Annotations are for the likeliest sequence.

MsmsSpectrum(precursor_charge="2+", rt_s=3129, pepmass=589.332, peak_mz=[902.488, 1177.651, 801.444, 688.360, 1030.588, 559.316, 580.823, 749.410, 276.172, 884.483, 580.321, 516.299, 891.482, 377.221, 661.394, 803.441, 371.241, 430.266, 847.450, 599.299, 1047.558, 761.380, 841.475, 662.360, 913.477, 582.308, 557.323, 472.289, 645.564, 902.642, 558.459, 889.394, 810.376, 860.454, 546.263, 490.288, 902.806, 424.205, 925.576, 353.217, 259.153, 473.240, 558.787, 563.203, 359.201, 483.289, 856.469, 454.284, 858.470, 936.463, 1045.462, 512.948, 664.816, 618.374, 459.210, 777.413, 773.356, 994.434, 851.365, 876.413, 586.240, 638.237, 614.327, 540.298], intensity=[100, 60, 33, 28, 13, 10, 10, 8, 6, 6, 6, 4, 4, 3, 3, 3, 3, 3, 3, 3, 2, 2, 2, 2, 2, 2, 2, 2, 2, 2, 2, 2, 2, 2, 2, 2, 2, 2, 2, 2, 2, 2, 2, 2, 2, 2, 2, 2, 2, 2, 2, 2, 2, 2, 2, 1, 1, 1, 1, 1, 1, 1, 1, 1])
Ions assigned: b2 = 276.172 | b3-H2O = 359.201 | b3 = 377.221 | b4-H2O = 472.289 | y5 = 559.316 | precursor-H2O 2+ = 580.321 | precursor-NH3 2+ = 580.823 | y6 = 688.360 | y7 = 801.444 | b7 = 847.450 | y8-H2O = 884.483 | y8 = 902.488 | y9 = 1030.588 | precursor = 1177.651
Candidates, best first:
* FKTIEEVVGR (99%)
Elemental formula: C53H88N14O16; Theoretical neutral mass: 1176.6503 Da; Share of listed intensity explained: 73%; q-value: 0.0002; Measured neutral mass: 1176.649 Da; Residues the ladder does not order: E6-V7, V8-R10

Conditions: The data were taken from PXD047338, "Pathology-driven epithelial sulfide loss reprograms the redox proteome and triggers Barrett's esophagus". The sample material stems from Homo sapiens. Sample details: material: esophageal biopsy. enzyme=trypsin. The instrument used was timsTOF Pro 2.